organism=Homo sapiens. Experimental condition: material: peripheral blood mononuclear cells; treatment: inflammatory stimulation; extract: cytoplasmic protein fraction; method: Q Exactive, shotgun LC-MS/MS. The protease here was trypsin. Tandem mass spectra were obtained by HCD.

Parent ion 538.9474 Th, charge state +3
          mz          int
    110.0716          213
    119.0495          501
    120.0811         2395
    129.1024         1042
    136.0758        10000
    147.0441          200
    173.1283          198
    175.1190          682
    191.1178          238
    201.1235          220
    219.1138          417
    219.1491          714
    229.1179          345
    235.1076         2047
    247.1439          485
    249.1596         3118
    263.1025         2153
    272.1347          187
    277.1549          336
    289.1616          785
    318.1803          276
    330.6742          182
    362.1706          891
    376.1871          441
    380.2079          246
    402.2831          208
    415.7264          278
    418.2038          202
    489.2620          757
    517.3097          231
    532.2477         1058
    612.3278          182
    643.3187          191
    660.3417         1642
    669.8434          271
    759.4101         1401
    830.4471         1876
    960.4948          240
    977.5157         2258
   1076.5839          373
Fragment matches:
175.1190  y1
289.1616  y2
418.2038  y3
532.2477  y4
660.3417  y5
330.6742  y5^2
759.4101  y6
380.2079  y6^2
830.4471  y7
415.7264  y7^2
977.5157  y8
489.2620  y8^2
1076.5839  y9
612.3278  y10^2
669.8434  y11^2
277.1549  b2
272.1347  y2-17
643.3187  y5-17
960.4948  y8-17
249.1596  a2
191.1178  int. FA-28
201.1235  int. LD-28
219.1138  int. FA
219.1491  int. FV-28
229.1179  int. LD
235.1076  int. DF-28
247.1439  int. FV
263.1025  int. DF
318.1803  int. VFA
362.1706  int. DFV
376.1871  int. LDF
120.0811  Imm-F
136.0758  Imm-Y
Sequence: YLDFVFAVKNENR [almost certain, 99%]
Modifications: none
Calculated monoisotopic mass: 1613.8202 Da
Error: +0.1 ppm
Matched intensity: 93%
From protein: Lysosome-associated membrane glycoprotein 2 (LAMP2, P13473)
Residues: 281-293
Measured neutral mass: 1613.820 Da